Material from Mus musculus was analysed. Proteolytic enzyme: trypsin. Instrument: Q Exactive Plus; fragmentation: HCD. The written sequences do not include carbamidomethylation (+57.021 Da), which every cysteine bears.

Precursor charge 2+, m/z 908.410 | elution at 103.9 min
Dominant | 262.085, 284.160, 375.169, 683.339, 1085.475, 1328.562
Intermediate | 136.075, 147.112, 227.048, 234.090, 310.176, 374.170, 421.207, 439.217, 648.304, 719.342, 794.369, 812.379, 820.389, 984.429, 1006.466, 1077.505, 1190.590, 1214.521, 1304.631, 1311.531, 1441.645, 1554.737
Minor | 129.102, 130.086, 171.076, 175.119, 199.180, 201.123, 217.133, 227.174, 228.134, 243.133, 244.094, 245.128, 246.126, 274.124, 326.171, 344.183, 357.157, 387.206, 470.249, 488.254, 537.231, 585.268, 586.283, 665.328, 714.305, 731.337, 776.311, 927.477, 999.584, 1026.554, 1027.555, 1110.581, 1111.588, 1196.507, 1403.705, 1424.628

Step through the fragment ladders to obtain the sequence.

The precursor sits at m/z 908.410 with charge 2+, so the neutral mass is 1814.805 Da.

Series: y; read from: C-terminus; start: water plus a proton (19.018):
y1 147.112: +128.094 = K
y2 310.176: +163.064 = Y
y3 439.217: +129.041 = a gap consistent with E
y4 586.283: +147.066 = F
y5 683.339: +97.056 = P
y6 812.379: +129.040 = E
y8 984.429: +172.050 = possibly D + G (order not shown)
y9 1085.475: +101.046 = T
y10 1214.521: +129.046 = E
y11 1328.562: +114.041 = N
y12 1441.645: +113.083 = L/I
y13 1554.737: +113.092 = L/I
Final y -> MH+: 261.08 = possibly C(+57.02) + T, or M(+15.99) + N (order not shown)

b series from the N-terminal end, starting value H+ (1.007):
b2 262.085: +261.078 = possibly C(+57.02) + T, or M(+15.99) + N (order not shown)
b3 375.169: +113.084 = L/I
b4 488.254: +113.085 = L/I
b6 731.337: +243.083 = possibly D + Q, or E + N, or G + W (order not shown)

Combined: <gap 261.078>LLNET<gap 172.050>EPF<gap 129.041>YK. These steps give only the mass of each gap. Mass does not tell L from I, so L stands for either.

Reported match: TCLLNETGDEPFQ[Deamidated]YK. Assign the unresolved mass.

The gap of 261.078 is TC[Carbamidomethyl], calculated 261.078.
The gap of 172.050 is GD, calculated 172.048.
The gap of 129.041 is Q[Deamidated], calculated 129.043.
Its calculated mass is 1814.803 Da, and the precursor gives 1814.805.

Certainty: 99%
Annotated peaks:
  129.10 y1-H2O
  130.09 y1-NH3
  136.08 immonium Y
  147.11 y1
  199.18 internal LL-CO
  217.13 internal PF-CO
  227.17 internal LL
  228.13 internal LN
  234.09 a2
  244.09 internal NE
  245.13 internal PF
  246.13 internal CL-CO
  262.09 b2
  274.12 internal CL
  310.18 y2
  357.16 b3-H2O
  374.17 internal EPF
  375.17 b3
  387.21 internal CLL
  421.21 y3-H2O
  439.22 y3
  488.25 b4
  537.23 internal PFQ[Deamidated]Y
  585.27 b5-NH3
  586.28 y4
  683.34 y5
  714.31 b6-NH3
  731.34 b6
  794.37 y6-H2O
  812.38 y6
  984.43 y8
  1085.48 y9
  1196.51 y10-H2O
  1214.52 y10
  1311.53 y11-NH3
  1328.56 y11
  1424.63 y12-NH3
  1441.65 y12
  1554.74 y13